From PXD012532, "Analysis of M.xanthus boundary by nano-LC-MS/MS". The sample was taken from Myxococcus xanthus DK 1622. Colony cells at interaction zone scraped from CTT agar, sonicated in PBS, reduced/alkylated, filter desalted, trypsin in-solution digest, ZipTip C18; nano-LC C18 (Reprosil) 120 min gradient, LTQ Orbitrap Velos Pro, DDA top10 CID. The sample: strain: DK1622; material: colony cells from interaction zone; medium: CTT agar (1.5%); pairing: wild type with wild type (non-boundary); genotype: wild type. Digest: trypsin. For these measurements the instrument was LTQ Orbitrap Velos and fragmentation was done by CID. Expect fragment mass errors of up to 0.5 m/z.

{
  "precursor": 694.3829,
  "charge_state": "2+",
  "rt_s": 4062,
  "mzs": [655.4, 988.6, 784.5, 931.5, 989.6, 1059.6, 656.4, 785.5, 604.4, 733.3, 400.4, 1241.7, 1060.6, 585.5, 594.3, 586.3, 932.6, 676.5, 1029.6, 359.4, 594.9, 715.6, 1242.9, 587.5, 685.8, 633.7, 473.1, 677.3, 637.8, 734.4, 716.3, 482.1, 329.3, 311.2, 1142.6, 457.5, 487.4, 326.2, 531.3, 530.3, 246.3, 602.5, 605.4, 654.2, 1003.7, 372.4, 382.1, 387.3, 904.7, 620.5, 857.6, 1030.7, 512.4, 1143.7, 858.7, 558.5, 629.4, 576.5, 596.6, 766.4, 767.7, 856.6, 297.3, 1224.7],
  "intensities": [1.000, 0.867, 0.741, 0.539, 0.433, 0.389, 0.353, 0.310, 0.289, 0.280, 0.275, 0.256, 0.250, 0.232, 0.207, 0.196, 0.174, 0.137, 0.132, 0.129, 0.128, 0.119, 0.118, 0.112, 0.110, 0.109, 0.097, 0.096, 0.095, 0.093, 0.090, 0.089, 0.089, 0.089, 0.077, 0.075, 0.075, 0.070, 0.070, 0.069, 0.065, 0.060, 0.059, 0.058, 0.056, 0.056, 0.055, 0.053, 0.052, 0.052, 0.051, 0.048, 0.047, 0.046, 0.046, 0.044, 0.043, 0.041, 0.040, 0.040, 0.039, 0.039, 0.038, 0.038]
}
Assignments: 246.3 -> y2, 311.2 -> b3-H2O, 329.3 -> b3, 359.4 -> y3, 372.4 -> a4, 400.4 -> b4, 487.4 -> y4, 530.3 -> y10²⁺, 558.5 -> y5, 585.5 -> y11-H2O²⁺, 586.3 -> b6-H2O, 594.3 -> y11²⁺, 604.4 -> b6, 605.4 -> b6+i, 637.8 -> y12²⁺, 655.4 -> y6, 656.4 -> y6+i, 733.3 -> b7, 734.4 -> b7+i, 766.4 -> y7-H2O, 784.5 -> y7, 785.5 -> y7+i, 931.5 -> y8, 932.6 -> y8+i, 988.6 -> y9, 989.6 -> y9+i, 1029.6 -> b10, 1030.7 -> b10+i, 1059.6 -> y10, 1060.6 -> y10+i, 1142.6 -> b11, 1143.7 -> b11+i, 1224.7 -> b12-NH3, 1241.7 -> b12, 1242.9 -> b12+i
Leading candidate: LSQAGFEPAQLVK (tentative, 50%) or LSQAGFEPAQIVK (tentative, 50%)
I/L variants: identical fragment masses.
Measured neutral mass: 1386.751 Da